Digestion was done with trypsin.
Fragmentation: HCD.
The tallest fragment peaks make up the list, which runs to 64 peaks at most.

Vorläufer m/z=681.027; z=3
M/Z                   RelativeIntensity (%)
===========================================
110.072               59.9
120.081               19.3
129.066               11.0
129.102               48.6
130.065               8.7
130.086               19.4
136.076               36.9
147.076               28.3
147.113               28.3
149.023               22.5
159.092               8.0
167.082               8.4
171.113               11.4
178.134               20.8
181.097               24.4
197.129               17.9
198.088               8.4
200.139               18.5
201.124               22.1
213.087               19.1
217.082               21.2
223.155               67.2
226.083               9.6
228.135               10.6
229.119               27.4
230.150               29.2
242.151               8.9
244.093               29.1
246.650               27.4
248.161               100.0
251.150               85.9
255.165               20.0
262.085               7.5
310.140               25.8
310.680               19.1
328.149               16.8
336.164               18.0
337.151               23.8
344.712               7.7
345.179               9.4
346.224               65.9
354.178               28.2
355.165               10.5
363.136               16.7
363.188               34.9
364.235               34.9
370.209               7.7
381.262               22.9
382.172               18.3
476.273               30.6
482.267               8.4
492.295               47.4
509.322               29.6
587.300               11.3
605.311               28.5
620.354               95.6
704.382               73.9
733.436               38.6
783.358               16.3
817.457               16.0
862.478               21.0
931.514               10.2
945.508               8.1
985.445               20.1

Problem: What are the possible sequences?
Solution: HILQQLETM[+15.9949]NIVELDTK 99%

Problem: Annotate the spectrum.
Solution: {"imm H": 110.072, "y1-H2O+": 129.102, "y1-NH3+": 130.086, "y1+": 147.113, "int NI-CO": 200.139, "int VE-CO": 201.124, "int DT": 217.082, "a2+": 223.155, "int NI": 228.135, "int VE": 229.119, "y2-H2O+": 230.150, "int LQ": 242.151, "b4++": 246.650, "y2+": 248.161, "b2+": 251.150, "int M[+15.9949]N": 262.085, "b5++": 310.680, "y3-H2O+": 345.179, "b3-H2O+": 346.224, "int TM[+15.9949]N": 363.136, "y3+": 363.188, "b3+": 364.235, "int LQQ": 370.209, "y4+": 476.273, "b8++": 482.267, "b4+": 492.295, "y5-H2O+": 587.300, "y5+": 605.311, "b5+": 620.354, "y6+": 704.382, "b6+": 733.436, "b7+": 862.478, "y8+": 931.514, "b8-H2O+": 945.508}

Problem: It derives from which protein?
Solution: Small ribosomal subunit protein eS19z (RPS19A, Q9SGA6), residues 103 to 119; number of other genes with the same peptide: 1.

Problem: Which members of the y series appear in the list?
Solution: y1, y2, y3, y4, y5, y6 and y8.